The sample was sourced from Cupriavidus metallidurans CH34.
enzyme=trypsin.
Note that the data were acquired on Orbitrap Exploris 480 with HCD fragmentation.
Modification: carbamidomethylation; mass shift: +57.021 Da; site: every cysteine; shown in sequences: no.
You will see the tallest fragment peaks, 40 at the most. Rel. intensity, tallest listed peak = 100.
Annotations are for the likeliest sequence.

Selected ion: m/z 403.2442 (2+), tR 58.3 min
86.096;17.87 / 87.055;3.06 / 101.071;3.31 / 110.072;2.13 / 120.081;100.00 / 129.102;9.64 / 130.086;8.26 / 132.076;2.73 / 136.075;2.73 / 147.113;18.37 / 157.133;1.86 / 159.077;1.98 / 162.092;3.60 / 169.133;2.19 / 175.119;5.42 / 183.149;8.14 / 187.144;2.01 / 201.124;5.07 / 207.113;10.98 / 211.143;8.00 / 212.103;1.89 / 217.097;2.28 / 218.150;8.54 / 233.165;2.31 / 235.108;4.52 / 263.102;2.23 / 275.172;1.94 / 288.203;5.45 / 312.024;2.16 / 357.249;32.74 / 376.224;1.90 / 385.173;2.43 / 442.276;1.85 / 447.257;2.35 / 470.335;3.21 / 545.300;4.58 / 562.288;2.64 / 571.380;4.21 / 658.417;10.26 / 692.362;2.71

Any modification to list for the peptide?
None to report.

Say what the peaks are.
147.113 (y1 +K) | 357.249 (y3 +PI) | 470.335 (y4 +L) | 571.380 (y5 +T) | 658.417 (y6 +S) | 235.108 (b2 +FS) | 129.102 (y1-H2O) | 130.086 (y1-NH3) | 217.097 (b2-H2O) | 207.113 (a2) | 183.149 (int(LP-CO)) | 211.143 (int(LP)) | 86.096 (immonium L/I) | 120.081 (immonium F)

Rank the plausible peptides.
  FSTLPIK, 0.99

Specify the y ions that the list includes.
y1, y3, y4, y5 and y6.

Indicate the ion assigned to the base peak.
You are looking at immonium F at m/z 120.081, which corresponds to the immonium ion of phenylalanine.